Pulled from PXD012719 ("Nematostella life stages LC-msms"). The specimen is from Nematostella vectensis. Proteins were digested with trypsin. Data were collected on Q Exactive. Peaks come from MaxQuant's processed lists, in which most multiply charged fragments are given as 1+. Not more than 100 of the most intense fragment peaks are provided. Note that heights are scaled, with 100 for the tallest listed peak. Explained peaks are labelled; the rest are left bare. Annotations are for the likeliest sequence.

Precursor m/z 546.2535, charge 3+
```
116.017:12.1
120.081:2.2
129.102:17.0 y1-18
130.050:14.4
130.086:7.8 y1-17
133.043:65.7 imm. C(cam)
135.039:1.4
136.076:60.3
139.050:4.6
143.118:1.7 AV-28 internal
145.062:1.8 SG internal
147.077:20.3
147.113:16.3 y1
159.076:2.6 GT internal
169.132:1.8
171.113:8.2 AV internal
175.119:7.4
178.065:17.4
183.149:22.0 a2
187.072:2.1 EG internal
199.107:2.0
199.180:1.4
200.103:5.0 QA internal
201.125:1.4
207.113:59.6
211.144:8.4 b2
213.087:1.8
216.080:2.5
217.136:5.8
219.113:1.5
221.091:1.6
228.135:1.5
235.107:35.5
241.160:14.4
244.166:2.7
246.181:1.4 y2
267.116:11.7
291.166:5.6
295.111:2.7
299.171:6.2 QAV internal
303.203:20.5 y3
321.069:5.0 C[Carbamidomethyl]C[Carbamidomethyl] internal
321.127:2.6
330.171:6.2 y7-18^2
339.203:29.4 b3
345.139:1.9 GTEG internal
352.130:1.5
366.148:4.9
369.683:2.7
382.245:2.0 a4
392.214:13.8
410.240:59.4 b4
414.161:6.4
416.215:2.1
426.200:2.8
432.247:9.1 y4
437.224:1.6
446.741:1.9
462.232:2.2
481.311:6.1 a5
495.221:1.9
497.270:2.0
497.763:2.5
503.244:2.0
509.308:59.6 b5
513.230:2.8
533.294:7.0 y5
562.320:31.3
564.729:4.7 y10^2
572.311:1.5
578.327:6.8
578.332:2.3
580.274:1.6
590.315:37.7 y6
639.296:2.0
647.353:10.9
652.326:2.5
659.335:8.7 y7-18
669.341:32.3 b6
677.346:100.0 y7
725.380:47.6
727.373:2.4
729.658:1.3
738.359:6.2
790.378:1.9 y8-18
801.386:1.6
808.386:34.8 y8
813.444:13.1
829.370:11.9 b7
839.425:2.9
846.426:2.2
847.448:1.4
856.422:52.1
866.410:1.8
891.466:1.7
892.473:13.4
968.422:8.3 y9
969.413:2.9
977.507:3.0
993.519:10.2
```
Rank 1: PIQAVC[Carbamidomethyl]C[Carbamidomethyl]MSGTEGVK (99%)
Elemental formula: C66H113N19O23S3
Calculated monoisotopic mass: 1635.7419 Da
Mass error: -2.0 ppm
Explained intensity: 52%
From protein: Superoxide dismutase [Cu-Zn] (NEMVEDRAFT_v1g165732, A7S2P2)
Protein positions: 2-16
Species: Nematostella vectensis
Measured neutral mass: 1635.739 Da
Order not shown by the fragments: P1-I2